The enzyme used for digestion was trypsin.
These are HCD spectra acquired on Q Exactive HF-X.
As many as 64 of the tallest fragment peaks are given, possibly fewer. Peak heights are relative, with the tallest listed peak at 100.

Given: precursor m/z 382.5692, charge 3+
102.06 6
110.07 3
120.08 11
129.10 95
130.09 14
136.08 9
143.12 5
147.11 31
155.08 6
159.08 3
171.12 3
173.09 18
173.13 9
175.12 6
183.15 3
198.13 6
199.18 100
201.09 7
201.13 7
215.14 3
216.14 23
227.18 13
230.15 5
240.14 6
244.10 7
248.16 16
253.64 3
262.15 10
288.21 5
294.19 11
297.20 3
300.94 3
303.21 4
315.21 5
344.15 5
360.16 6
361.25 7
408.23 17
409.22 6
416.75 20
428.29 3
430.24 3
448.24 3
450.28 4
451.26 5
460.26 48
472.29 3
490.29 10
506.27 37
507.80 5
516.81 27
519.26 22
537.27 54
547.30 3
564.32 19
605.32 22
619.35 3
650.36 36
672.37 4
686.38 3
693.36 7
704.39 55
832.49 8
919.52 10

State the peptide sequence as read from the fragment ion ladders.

Precursor record: m/z 382.5692 | charge 3+ | neutral mass 1144.686 Da.

For the y series, read from the C-terminus and start from water plus a proton (19.018):
y1 147.11: +128.09 = K
y2 248.16: +101.05 = T
y3 361.25: +113.09 = L/I
y4 490.29: +129.04 = E
y5 605.32: +115.03 = D
y6 704.39: +99.07 = V
y7 832.49: +128.10 = K
y8 919.52: +87.03 = S
Whole peptide (MH+) minus the last y ion: 226.17 = possibly L/I + L/I

What the steps support is [gap 226.17]SKVDELTK; they leave the rest open. Each L may be isoleucine.

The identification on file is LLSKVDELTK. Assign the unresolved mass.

- LL: calculated 226.168, observed 226.17
The peptide's calculated mass is 1144.670 Da.

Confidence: confident
Peak identities: 199.18 is a2; 129.10 is y1-H2O; 704.39 is y6; 460.26 is y8++; 147.11 is y1; 516.81 is y9++; 216.14 is SK internal; 605.32 is y5; 416.75 is y7++; 408.23 is y7-NH3++; 248.16 is y2; 130.09 is y1-NH3; 227.18 is b2; 490.29 is y4; 919.52 is y8; 173.13 is LS-CO internal; 832.49 is y7; 361.25 is y3; 201.13 is LS internal; 198.13 is SK-H2O internal; 102.06 is immonium E; 344.15 is VDE internal; 315.21 is SKV internal; 507.80 is y9-H2O++; 451.26 is y8-H2O++; 230.15 is y2-H2O; 686.38 is y6-H2O; 430.24 is SKVD internal; 215.14 is LT internal; 297.20 is SKV-H2O internal; 428.29 is LSKV internal